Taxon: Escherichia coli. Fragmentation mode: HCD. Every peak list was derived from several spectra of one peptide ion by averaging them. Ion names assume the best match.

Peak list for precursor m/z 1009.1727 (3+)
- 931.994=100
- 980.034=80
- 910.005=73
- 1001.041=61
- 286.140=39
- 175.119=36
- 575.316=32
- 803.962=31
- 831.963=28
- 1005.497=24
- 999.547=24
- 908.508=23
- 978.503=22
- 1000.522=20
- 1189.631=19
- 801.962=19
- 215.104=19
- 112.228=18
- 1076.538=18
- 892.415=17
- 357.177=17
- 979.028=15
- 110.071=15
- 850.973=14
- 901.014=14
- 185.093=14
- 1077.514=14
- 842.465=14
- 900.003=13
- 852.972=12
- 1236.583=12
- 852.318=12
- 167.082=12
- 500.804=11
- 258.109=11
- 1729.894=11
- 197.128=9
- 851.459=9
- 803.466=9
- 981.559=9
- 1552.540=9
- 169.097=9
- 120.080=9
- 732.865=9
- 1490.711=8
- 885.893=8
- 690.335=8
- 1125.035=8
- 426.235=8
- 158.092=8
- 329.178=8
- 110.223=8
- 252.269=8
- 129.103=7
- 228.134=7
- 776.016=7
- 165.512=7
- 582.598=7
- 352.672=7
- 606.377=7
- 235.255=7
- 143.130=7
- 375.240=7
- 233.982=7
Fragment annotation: 175.12 = y1, 375.24 = y3, 575.32 = y5, 690.34 = y6, 892.42 = y8, 1005.50 = y9, 1076.54 = y10, 1189.63 = y11, 215.10 = b2, 286.14 = b3, 357.18 = b4, 158.09 = y1-17, 732.87 = b14-17(2+), 329.18 = a4, 258.11 = DAA internal, 110.07 = imm H
Candidate: VDAAIEESVIAHMN(+0.98)ELLIALSDDAELSR (prob. 90%)
Mods: deamidation on N14 | Elemental formula: C129H213N33O48S | Share of listed intensity explained: 25% | Source protein: Uncharacterized protein YdcY (ydcY, P64455) | Organism: Escherichia coli | Residues whose order the peaks leave open: V1-D2, I5-L17, S21-D22, A24-E25, L26-S27